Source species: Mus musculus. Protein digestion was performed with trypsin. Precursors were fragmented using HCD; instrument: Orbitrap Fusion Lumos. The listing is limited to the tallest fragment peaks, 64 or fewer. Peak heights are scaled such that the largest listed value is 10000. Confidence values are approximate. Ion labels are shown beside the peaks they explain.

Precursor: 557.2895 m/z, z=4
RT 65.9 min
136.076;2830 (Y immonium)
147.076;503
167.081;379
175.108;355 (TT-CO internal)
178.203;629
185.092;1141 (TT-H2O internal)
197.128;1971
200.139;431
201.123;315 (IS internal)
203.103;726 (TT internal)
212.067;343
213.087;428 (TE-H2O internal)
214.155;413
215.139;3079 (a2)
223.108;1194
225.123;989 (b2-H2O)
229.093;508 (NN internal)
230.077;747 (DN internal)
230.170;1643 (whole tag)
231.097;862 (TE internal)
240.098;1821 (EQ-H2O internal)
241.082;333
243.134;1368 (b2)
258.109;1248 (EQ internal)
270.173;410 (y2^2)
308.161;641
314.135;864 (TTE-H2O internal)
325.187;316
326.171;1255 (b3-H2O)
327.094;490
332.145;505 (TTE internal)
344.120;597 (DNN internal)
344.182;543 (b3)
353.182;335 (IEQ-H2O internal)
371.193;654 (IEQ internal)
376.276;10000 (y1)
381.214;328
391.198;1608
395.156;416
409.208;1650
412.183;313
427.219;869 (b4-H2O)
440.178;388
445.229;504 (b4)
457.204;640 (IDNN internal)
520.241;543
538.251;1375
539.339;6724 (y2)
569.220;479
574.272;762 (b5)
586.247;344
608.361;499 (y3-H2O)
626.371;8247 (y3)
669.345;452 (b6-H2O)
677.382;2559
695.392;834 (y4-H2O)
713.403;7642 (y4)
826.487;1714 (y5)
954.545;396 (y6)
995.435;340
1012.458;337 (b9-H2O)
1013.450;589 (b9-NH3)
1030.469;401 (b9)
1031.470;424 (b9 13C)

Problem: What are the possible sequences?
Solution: ELTTEIDNNIEQISSYK[TMT6plex] (prob. 0.99)

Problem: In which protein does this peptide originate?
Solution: Keratin, type I cytoskeletal 10 (KRT10, P13645, Homo sapiens), residues 346 to 362.

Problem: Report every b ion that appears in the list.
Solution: b2, b3, b4, b5 and b9.